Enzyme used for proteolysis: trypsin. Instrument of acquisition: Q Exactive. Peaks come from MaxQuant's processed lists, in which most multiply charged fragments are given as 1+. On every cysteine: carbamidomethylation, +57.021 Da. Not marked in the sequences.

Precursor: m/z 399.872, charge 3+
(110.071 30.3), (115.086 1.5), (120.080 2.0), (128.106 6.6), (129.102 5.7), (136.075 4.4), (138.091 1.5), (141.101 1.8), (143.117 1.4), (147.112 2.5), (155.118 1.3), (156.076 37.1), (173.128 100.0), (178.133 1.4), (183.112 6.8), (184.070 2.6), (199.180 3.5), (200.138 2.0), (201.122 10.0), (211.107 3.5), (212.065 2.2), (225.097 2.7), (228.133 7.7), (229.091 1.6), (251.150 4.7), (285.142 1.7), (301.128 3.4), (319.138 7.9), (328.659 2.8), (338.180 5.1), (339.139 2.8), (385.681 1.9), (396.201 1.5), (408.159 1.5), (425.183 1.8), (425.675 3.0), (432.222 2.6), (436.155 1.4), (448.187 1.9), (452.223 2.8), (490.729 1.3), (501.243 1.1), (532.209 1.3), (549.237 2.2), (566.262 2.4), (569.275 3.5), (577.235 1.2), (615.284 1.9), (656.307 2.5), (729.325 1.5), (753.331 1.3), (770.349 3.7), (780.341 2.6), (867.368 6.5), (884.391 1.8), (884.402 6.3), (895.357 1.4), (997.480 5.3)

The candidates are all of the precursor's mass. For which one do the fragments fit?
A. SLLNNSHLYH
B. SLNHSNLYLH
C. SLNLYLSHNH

A. b and y ions matched in the spectrum: 12 for A, 5 for B and 5 for C.

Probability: 0.99
Fragment ions:
110.071,imm. H
136.075,imm. Y
156.076,y(1)
173.128,a(2)
183.112,b(2)-18
200.138,int. LN-28
201.122,b(2)
225.097,int. SH
228.133,int. LN
229.091,int. NN
251.150,int. HL
285.142,y(4)^2+
301.128,y(2)-18
319.138,y(2)
328.659,y(5)^2+
338.180,int. SHL
339.139,int. NSH
385.681,y(6)^2+
432.222,y(3)
452.223,int. NSHL
490.729,y(8)-17^2+
501.243,int. SHLY
569.275,y(4)
656.307,y(5)
753.331,y(6)-17
770.349,y(6)
867.368,y(7)-17
884.402,y(7)
997.480,y(8)